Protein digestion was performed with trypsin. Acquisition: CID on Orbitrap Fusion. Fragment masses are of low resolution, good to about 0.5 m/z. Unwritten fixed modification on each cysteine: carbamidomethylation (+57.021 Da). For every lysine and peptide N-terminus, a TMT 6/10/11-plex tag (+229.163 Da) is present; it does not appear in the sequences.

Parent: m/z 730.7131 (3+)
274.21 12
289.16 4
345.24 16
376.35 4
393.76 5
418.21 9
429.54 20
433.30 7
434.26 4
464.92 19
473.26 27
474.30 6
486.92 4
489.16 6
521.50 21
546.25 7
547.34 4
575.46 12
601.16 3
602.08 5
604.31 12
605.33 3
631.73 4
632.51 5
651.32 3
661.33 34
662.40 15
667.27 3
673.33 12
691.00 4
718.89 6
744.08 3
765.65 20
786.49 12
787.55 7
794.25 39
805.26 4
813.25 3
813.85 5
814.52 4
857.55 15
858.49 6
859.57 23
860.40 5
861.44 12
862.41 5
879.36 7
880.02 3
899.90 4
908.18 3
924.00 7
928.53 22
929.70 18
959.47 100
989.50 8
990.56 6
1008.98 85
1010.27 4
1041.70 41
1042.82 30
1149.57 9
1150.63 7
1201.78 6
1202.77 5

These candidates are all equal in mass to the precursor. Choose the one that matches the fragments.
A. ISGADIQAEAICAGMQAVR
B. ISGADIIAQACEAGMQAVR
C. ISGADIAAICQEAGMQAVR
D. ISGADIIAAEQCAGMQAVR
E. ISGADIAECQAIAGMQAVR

Candidate C, ISGADIAAICQEAGMQAVR.

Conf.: confident
Fragment assignments:
274.21	y2
345.24	y3
429.54	b7^2
464.92	b8^2
473.26	y4
474.30	y4+i
521.50	b9^2
575.46	y10^2
604.31	y5
605.33	y5+i
631.73	y11^2
661.33	y6
662.40	y6+i
667.27	y12^2
673.33	b5
765.65	b13^2
786.49	b6
787.55	b6+i
794.25	b14^2
857.55	b7
858.49	b7+i
859.57	b15^2
861.44	y8
862.41	y8+i
928.53	b8
959.47	b17^2
989.50	y9
990.56	y9+i
1008.98	b18^2
1041.70	b9
1042.82	b9+i
1149.57	y10
1150.63	y10+i
1201.78	b10
1202.77	b10+i